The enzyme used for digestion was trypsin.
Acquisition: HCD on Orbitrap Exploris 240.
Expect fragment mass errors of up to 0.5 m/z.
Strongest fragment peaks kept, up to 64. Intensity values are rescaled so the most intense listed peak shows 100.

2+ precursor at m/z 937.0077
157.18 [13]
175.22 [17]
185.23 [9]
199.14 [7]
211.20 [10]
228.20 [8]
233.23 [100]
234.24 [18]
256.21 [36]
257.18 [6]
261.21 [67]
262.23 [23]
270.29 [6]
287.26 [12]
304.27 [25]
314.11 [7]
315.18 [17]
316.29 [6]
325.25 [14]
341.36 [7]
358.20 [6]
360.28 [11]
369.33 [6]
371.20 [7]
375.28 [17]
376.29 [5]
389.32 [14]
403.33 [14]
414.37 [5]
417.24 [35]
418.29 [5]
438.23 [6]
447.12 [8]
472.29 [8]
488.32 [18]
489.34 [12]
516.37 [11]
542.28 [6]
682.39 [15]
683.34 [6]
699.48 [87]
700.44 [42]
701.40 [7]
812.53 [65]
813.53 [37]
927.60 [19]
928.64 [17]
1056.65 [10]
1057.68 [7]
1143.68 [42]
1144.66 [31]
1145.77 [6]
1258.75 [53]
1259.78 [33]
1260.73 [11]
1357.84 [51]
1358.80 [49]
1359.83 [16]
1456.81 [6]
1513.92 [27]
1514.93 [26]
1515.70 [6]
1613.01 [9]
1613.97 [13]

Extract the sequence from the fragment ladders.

Precursor (2+) at m/z 937.0077: neutral mass 1872.001 Da.

With water plus a proton (19.018) as the starting point, the y ladder from the C-terminus reads:
y1 175.22: +156.20 = R
y2 262.23: +87.01 = S
y3 375.28: +113.05 = L/I
y4 489.34: +114.06 = N
y6 699.48: +210.14 = maybe L/I + P; order not shown
y7 812.53: +113.05 = L/I
y8 927.60: +115.07 = D
y9 1056.65: +129.05 = E
y10 1143.68: +87.03 = S
y11 1258.75: +115.07 = D
y12 1357.84: +99.09 = V
y13 1456.81: +98.97 = V
y14 1513.92: +57.11 = G
y15 1613.01: +99.09 = V
Remaining mass between the last y ion and MH+: 260.00 = maybe E + M, or F + L/I, or L/I + M(+15.99), or P + Y; order not shown

b ladder as read from the N-terminus, with a proton (1.007) as the base:
b2 261.21: +260.20 = maybe E + M, or F + L/I, or L/I + M(+15.99), or P + Y; order not shown
b3 360.28: +99.07 = V
b4 417.24: +56.96 = G
b5 516.37: +99.13 = V

Result: {260.20}VGVVDSEDL{210.14}NLSR, incomplete where a mass is shown. L is written for L/I.

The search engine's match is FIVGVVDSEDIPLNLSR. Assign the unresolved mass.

FI weighs 260.152, for the gap of 260.20.
PL weighs 210.137, for the gap of 210.14.
Calculated mass 1871.999 Da; observed 1872.001 Da.

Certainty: 99%
Assigned peaks: 157.18 (y1-H2O), 175.22 (y1), 233.23 (a2), 261.21 (b2), 262.23 (y2), 358.20 (y3-NH3), 360.28 (b3), 375.28 (y3), 376.29 (y3 13C), 389.32 (a4), 417.24 (b4), 418.29 (b4 13C), 472.29 (y4-NH3), 488.32 (a5), 489.34 (y4), 516.37 (b5), 682.39 (y6-NH3), 683.34 (y6-NH3 13C), 699.48 (y6), 700.44 (y6 13C), 812.53 (y7), 813.53 (y7 13C), 927.60 (y8), 1056.65 (y9), 1057.68 (y9 13C), 1143.68 (y10), 1144.66 (y10 13C), 1258.75 (y11), 1259.78 (y11 13C), 1357.84 (y12), 1358.80 (y12 13C), 1456.81 (y13), 1513.92 (y14), 1514.93 (y14 13C), 1613.01 (y15)